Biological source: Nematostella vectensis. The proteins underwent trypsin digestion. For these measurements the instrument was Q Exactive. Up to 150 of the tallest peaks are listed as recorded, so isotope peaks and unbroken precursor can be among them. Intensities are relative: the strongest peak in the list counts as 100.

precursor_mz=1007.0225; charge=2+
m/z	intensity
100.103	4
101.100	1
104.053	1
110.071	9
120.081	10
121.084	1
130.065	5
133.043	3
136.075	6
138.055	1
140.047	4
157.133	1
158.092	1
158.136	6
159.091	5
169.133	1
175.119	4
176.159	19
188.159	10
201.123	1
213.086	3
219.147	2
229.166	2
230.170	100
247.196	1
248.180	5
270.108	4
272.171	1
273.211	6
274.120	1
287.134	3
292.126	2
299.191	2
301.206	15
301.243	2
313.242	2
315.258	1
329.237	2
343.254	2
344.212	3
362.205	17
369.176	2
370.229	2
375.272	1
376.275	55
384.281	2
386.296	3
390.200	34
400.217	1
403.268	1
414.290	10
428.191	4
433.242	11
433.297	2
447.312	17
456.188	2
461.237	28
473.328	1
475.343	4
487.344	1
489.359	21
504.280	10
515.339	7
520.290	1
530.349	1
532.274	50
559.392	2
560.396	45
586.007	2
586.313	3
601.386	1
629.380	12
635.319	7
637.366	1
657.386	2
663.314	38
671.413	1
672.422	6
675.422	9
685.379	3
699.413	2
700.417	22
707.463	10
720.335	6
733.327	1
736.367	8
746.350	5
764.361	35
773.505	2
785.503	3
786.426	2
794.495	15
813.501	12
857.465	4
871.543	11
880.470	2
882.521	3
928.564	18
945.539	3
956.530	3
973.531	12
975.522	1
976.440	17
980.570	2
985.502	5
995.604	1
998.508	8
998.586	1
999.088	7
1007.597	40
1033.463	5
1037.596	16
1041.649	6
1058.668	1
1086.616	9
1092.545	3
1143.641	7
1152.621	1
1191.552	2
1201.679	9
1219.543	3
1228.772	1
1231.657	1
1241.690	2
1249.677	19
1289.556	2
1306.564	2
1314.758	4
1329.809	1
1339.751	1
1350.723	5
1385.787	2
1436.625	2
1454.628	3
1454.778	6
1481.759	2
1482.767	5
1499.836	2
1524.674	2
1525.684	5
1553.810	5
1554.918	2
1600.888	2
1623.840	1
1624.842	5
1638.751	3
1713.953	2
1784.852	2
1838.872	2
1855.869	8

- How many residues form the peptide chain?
  The peptide is 14 residues long.

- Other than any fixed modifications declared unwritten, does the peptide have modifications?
  Yes. To be listed: a TMT 6/10/11-plex tag on the N-terminus, carbamidomethylation on C1 and a TMT 6/10/11-plex tag on K14.

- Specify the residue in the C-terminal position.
  Lysine [K].

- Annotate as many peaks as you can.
  - imm. M, 104.053
- imm. F, 120.081
- imm. F M+1, 121.084
- imm. C(cam), 133.043
- imm. W, 159.091
- internal PD, 213.086
- cleaved tag, 230.170
- internal PDG, 270.108
- internal WS, 274.120
- a1, 362.205
- y1, 376.275
- b1, 390.200
- a2, 433.242
- internal PDGW, 456.188
- b2, 461.237
- y2, 489.359
- a3, 504.280
- b3, 532.274
- y3, 560.396
- a4, 635.319
- b4, 663.314
- y4, 707.463
- a5, 736.367
- b5-H2O, 746.350
- b5, 764.361
- y5, 794.495
- b7, 976.440
- y6, 980.570
- p-NH3^2+, 998.508
- b8, 1033.463
- y7, 1037.596
- y8, 1152.621
- a9, 1191.552
- b9, 1219.543
- y9-H2O, 1231.657
- y9, 1249.677
- b10, 1306.564
- y10, 1350.723
- y11, 1481.759
- b12, 1524.674
- y13, 1623.840

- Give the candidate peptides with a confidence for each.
  [TMT6plex]-C[Carbamidomethyl]AAMTPDGWSFALK[TMT6plex]
Confidence: very high, 99%

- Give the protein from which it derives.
  Tight junction protein ZO-1 (NEMVEDRAFT_v1g242549, A7S398), residues 895 to 908.

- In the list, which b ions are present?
  b1, b2, b3, b4, b5, b7, b8, b9, b10 and b12.

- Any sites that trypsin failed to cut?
  None present.